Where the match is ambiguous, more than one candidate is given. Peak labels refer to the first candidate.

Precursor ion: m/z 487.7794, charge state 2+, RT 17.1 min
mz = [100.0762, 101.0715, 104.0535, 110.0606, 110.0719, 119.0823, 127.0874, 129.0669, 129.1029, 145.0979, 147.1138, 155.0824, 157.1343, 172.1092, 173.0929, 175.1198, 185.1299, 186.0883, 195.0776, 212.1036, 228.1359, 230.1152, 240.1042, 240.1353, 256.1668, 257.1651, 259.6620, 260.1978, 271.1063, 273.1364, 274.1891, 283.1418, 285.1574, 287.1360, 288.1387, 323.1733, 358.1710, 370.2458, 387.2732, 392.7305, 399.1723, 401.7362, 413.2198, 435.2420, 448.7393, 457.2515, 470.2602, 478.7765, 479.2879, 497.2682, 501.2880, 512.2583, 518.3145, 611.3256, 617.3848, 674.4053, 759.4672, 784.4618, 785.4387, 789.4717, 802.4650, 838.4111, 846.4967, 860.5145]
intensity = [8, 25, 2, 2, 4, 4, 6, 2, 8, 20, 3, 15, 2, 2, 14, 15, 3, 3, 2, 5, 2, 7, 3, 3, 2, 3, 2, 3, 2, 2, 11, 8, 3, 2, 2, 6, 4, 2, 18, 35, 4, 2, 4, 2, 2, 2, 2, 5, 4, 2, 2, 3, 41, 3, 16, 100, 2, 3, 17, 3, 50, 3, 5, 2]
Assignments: 674.4053: y6, 802.4650: y7, 518.3145: y4, 101.0715: immonium Q, 145.0979: a2, 387.2732: y3, 785.4387: y7-NH3, 617.3848: y5, 175.1198: y1, 155.0824: b2-H2O, 173.0929: b2, 274.1891: y2, 283.1418: b3-H2O, 230.1152: int. TQ, 478.7765: parent-H2O 2+, 212.1036: int. TQ-H2O, 358.1710: b4, 257.1651: y2-NH3, 285.1574: int. QGV, 186.0883: int. QG, 288.1387: int. GVM, 104.0535: immonium M, 259.6620: y4 2+, 401.7362: y7 2+, 370.2458: y3-NH3, 501.2880: y4-NH3, 287.1360: int. TQG
What it could be:
#1 ATQGVMLVR, probability 0.99
Modified residues: none; Formula: C41H75N13O12S; Monoisotopic mass: 973.5379 Da; Precursor error: +6.5 ppm; Intensity explained: 72%; Bonds covered: 7 of 8; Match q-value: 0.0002; Protein match: DNA gyrase subunit A (gyrA, A0A4P6HF42); Protein positions: 779-787; Precursor neutral mass: 973.544 Da; Stretches of unproven order: A1-T2

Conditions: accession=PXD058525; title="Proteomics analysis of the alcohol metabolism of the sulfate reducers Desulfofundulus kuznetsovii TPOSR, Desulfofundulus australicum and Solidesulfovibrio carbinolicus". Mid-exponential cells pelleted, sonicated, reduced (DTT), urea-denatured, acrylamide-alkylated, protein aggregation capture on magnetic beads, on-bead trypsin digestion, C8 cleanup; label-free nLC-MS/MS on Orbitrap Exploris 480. Recorded for this sample: material: cells; genotype: wild type; treatment: electron donor: ethanol; dose: 20 mM; medium: sulfate basal medium with cobalt and vitamin B12; time: mid-exponential phase. The digestion used trypsin. Measured on Orbitrap Exploris 480 (HCD).